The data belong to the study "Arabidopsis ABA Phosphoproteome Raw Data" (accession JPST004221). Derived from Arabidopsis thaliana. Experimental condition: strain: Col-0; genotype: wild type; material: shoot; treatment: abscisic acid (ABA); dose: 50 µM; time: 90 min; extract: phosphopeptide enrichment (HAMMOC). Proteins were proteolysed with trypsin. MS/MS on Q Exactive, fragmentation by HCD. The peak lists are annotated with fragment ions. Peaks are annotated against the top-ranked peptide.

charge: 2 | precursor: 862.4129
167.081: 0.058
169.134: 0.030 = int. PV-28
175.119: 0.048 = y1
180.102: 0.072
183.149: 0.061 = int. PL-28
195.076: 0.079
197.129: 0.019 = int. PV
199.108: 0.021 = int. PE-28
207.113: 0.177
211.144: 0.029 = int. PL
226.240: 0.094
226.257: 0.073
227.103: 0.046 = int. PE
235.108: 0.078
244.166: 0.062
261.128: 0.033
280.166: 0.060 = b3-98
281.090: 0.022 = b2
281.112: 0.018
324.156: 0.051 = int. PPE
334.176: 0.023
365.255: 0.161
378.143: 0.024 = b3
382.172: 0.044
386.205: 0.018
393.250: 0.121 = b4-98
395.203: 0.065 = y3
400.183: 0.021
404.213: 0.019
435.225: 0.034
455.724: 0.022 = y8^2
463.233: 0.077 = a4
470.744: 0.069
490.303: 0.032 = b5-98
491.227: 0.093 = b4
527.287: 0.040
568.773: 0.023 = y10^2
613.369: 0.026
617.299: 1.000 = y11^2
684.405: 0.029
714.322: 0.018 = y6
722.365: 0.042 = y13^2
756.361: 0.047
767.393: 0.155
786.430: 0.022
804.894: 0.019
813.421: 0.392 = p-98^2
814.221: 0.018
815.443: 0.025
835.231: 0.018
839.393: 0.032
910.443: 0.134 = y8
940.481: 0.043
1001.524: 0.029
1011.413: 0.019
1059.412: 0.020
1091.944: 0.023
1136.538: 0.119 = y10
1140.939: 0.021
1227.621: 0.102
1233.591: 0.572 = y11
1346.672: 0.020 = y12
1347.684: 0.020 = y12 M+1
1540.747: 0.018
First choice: LS(ph)PLPPEPVGFDYGR (almost certain)
Mods: phosphorylation on S2
Elemental formula: C77H115N18O25P
Theoretical neutral mass: 1722.8018 Da
Share of listed intensity explained: 63%
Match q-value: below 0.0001
Observed mass: 1722.811 Da
Stretches of unproven order: L1-S2, P6-E7, P8-V9, G10-D12, Y13-G14